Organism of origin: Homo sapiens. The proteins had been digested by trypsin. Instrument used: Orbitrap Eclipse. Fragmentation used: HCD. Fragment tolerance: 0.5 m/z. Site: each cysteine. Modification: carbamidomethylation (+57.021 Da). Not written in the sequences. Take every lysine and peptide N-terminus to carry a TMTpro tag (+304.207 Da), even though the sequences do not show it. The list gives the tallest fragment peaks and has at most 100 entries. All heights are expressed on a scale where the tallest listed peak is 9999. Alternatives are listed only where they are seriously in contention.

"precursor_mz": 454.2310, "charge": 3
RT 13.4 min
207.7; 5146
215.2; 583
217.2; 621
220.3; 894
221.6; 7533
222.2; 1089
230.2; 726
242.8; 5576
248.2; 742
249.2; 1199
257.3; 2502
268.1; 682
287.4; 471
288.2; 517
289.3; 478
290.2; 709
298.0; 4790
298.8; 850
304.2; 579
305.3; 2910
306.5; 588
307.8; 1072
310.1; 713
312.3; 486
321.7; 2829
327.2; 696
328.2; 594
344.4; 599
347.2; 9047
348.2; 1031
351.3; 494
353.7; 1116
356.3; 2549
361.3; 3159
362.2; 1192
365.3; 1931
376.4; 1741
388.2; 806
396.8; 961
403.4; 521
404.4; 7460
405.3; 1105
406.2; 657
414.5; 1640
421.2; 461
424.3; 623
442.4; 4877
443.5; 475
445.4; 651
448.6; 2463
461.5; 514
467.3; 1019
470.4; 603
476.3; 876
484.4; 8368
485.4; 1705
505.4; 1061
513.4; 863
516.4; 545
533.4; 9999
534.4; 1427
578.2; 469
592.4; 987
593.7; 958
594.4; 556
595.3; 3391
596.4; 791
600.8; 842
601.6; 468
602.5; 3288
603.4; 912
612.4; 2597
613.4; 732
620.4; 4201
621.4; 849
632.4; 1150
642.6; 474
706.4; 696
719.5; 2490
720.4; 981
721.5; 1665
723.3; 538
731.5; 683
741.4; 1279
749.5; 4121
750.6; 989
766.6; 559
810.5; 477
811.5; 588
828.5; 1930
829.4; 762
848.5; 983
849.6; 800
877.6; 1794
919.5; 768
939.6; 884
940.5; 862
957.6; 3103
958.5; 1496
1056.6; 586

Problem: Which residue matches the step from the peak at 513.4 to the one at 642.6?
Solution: The observed gap, 129.2, agrees with the residue mass of glutamate (E), 129.0.

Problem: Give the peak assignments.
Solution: 257.3 = b2^2 | 304.2 = y2 | 321.7 = b3^2 | 361.3 = y3 | 365.3 = b4^2 | 442.4 = b1 | 448.6 = p-H2O^3 | 476.3 = y4 | 513.4 = b2 | 533.4 = y5 | 534.4 = y5 iso1 | 632.4 = y6 | 642.6 = b3 | 719.5 = y7 | 720.4 = y7 iso1 | 810.5 = b5-H2O | 828.5 = b5 | 829.4 = b5 iso1 | 848.5 = y8 | 919.5 = y9

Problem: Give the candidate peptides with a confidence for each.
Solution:
* HAESVGDGER, probability 0.98

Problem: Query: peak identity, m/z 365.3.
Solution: m/z: 365.3 | Ion: b4^2 | Description: the first 4 residues (HAES), charge 2+

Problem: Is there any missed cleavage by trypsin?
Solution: No site was missed.

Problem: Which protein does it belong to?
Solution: Alpha-2-macroglobulin receptor-associated protein (LRPAP1, P30533), residues 307 to 316.